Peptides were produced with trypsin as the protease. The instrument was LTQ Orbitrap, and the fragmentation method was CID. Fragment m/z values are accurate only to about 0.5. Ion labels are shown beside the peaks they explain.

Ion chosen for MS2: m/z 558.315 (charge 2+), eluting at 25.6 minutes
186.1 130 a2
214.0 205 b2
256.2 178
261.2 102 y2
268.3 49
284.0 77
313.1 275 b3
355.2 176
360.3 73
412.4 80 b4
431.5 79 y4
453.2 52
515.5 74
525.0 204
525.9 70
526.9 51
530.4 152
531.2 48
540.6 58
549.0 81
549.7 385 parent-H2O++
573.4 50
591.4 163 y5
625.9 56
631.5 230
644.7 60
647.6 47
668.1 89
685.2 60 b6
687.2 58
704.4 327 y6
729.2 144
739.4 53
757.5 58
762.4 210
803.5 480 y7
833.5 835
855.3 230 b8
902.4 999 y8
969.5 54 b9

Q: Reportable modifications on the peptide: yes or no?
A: Yes. To be listed: carbamidomethylation on C6.

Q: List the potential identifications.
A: NVVVIC(cam)GINK
Match probability: 99%
Next best: none close

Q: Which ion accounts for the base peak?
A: The ion y8 gives the peak at m/z 902.4; it corresponds to the last 8 residues (VVICGINK), charge 1+.